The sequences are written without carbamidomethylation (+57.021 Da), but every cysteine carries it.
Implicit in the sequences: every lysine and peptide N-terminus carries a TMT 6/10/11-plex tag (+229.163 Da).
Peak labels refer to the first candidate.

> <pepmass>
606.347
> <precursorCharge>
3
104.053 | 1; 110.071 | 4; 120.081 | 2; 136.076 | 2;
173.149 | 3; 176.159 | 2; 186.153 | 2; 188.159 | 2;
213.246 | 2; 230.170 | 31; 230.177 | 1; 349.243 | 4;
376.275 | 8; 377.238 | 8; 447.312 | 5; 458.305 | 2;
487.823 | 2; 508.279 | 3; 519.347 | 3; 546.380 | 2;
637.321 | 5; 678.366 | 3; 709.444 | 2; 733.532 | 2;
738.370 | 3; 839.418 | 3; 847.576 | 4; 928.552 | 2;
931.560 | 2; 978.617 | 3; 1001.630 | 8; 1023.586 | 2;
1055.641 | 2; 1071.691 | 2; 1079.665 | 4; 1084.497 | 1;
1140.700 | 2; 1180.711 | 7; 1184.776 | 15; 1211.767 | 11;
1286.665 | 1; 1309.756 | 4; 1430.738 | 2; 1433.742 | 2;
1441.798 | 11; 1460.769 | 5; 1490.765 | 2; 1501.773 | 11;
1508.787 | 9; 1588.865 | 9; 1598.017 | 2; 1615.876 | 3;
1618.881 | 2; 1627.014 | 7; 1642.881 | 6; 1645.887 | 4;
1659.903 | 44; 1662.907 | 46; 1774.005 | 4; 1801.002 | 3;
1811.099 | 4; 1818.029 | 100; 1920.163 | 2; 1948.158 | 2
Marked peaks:
| m/z | ion |
|---|---|
| 104.05 | immonium M |
| 120.08 | immonium F |
| 230.17 | intact tag |
| 349.24 | a1 |
| 376.28 | y1 |
| 377.24 | b1 |
| 508.28 | b2 |
| 637.32 | b3 |
| 733.53 | y2 |
| 738.37 | b4 |
| 839.42 | b5 |
| 847.58 | y3 |
| 978.62 | y4 |
| 1079.67 | y5 |
| 1084.50 | b7 |
| 1180.71 | y6 |
| 1309.76 | y7 |
Assignment: FMETTMNKK - 90%
Modifications: only the fixed ones | Formula: C72[13C]12H140N15[15N]3O21S2 | Intensity explained: 20% | Bond coverage: 8 of 8 | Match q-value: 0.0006 | Protein: Guanylate-binding protein 6 (GBP6, Q6ZN66) | Organism: Homo sapiens | Neutral mass: 1816.019 Da

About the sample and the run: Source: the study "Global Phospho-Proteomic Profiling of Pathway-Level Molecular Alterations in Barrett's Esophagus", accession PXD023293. In terms of species, the sample is from Homo sapiens. Digestion protease: trypsin. Acquired on Q Exactive HF-X. Where isotope peaks gave a fragment's charge, it was converted to its singly charged m/z.